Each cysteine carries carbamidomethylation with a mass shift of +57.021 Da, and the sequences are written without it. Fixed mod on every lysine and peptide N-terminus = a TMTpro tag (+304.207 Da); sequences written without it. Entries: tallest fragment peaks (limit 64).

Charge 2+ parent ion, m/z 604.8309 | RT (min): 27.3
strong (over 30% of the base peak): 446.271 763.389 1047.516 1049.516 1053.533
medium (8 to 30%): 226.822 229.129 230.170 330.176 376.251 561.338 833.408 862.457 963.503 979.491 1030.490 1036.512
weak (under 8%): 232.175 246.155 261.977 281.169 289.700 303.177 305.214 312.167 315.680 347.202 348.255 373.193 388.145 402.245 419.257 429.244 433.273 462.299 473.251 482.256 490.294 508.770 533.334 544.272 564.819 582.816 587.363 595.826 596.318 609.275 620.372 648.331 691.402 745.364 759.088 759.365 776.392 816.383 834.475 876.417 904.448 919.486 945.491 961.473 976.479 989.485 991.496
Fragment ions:
246.16 → y(2) +AR
347.20 → y(3) +T
446.27 → y(4) +V
648.33 → y(6) +SD
776.39 → y(7) +Q
833.41 → y(8) +G
376.25 → b(1) +A
433.27 → b(2) +G
763.39 → b(5) +QSD
862.46 → b(6) +V
963.50 → b(7) +T
229.13 → y(2)-NH3
330.18 → y(3)-NH3
429.24 → y(4)-NH3
544.27 → y(5)-NH3
759.37 → y(7)-NH3
816.38 → y(8)-NH3
945.49 → b(7)-H2O
348.26 → a(1)
533.33 → a(3)
595.83 → precursor-H2O^2+
596.32 → precursor-NH3^2+
388.15 → int. GQSD
305.21 → intact tag
Call: AGQSDVTAR, probability 99%
Modifications: only the fixed ones
Elemental formula: C43[13C]7H86N14[15N]2O18
From protein: Uncharacterized protein (Bd0674, Q6MQ13)
Taxon: Bdellovibrio bacteriovorus
Observed mass: 1207.647 Da
Residues whose order the peaks leave open: S4-D5, A8-R9

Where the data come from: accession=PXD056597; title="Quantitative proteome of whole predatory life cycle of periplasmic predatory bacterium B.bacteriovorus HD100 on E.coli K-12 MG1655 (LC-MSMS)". Taxon: Bdellovibrio bacteriovorus HD100. Sample conditions: strain: HD100 and K-12 MG1655; material: cell pellet; genotype: wild type; medium: Ca/HEPES buffer. The proteins were cleaved with trypsin. What were the spectra measured on? Orbitrap Fusion Lumos.